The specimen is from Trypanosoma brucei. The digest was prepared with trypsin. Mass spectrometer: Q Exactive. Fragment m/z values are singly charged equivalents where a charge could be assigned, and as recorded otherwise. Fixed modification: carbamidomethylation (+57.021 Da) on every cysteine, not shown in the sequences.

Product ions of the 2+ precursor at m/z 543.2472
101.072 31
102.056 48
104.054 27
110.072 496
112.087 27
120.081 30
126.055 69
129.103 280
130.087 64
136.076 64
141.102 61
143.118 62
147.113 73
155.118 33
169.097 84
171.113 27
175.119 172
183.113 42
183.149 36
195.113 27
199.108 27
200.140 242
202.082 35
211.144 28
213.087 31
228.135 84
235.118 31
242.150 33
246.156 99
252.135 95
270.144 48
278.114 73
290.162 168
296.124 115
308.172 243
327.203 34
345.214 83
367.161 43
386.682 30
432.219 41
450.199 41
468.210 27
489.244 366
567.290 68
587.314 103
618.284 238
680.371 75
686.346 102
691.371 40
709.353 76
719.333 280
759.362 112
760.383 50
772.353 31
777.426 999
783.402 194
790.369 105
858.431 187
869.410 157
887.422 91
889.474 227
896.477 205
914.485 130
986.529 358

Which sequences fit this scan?
[Gln->pyro-Glu]-QSPATEGGEAR (confidence 99%)

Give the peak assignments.
| m/z | ion |
|---|---|
| 175.12 | y1 |
| 246.16 | y2 |
| 432.22 | y4 |
| 489.24 | y5 |
| 618.28 | y6 |
| 719.33 | y7 |
| 790.37 | y8 |
| 887.42 | y9 |
| 296.12 | b3 |
| 367.16 | b4 |
| 468.21 | b5 |
| 772.35 | y8-H2O |
| 386.68 | y8-H2O^2 |
| 869.41 | y9-H2O |
| 278.11 | b3-H2O |
| 450.20 | b5-H2O |
| 252.14 | PAT-H2O internal |
| 270.14 | PAT internal |
| 101.07 | imm. Q |
| 102.06 | imm. E |
| 112.09 | imm. R-NH3 |